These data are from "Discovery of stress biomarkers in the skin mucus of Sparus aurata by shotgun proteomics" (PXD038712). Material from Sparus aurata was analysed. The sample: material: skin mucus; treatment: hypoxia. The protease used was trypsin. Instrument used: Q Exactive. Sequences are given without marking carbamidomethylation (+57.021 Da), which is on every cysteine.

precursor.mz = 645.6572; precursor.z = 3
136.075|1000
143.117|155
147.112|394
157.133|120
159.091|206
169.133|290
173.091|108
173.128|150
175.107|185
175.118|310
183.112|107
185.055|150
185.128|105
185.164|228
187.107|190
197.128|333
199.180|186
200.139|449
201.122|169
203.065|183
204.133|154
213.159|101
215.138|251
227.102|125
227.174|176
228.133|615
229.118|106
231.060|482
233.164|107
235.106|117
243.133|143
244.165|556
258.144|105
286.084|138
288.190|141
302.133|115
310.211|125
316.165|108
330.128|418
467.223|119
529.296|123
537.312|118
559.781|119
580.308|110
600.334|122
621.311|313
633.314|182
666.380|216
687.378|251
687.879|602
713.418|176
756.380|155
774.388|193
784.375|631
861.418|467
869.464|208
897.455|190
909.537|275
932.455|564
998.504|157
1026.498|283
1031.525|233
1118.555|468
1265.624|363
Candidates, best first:
- DDVINIFSVASGHLYER	99%
Modifications: none | Molecular formula: C86H131N23O28 | Monoisotopic mass: 1933.9534 Da | Bonds covered: 11 of 16 | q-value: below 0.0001 | Order not shown by the fragments: I4-I6, G12-H13, Y15-E16
Interpreted peaks:
136.075|1000 <immonium Y>
143.117|155 <?>
147.112|394 <?>
157.133|120 <?>
159.091|206 <?>
169.133|290 <?>
173.091|108 <?>
173.128|150 <?>
175.107|185 <?>
175.118|310 <y1>
183.112|107 <?>
185.055|150 <?>
185.128|105 <?>
185.164|228 <?>
187.107|190 <?>
197.128|333 <?>
199.180|186 <?>
200.139|449 <?>
201.122|169 <?>
203.065|183 <a2>
204.133|154 <?>
213.159|101 <?>
215.138|251 <?>
227.102|125 <?>
227.174|176 <?>
228.133|615 <?>
229.118|106 <?>
231.060|482 <b2>
233.164|107 <?>
235.106|117 <?>
243.133|143 <?>
244.165|556 <?>
258.144|105 <internal SVA>
286.084|138 <?>
288.190|141 <?>
302.133|115 <a3>
310.211|125 <?>
316.165|108 <?>
330.128|418 <b3>
467.223|119 <y3>
529.296|123 <?>
537.312|118 <?>
559.781|119 <y10++>
580.308|110 <y4>
600.334|122 <?>
621.311|313 <?>
633.314|182 <y11++>
666.380|216 <?>
687.378|251 <?>
687.879|602 <?>
713.418|176 <?>
756.380|155 <y6-H2O>
774.388|193 <y6>
784.375|631 <?>
861.418|467 <y7>
869.464|208 <?>
897.455|190 <?>
909.537|275 <?>
932.455|564 <y8>
998.504|157 <?>
1026.498|283 <?>
1031.525|233 <y9>
1118.555|468 <y10>
1265.624|363 <y11>
Another precursor seems to contribute: RFGPYYIEPVIAGLDPK [z=3] - y1 147.112, y2 244.165, y5 529.296, y6 600.334, b5 621.311, y7 713.418, b6 784.375, b7 897.455, y9 909.537, b8 1026.498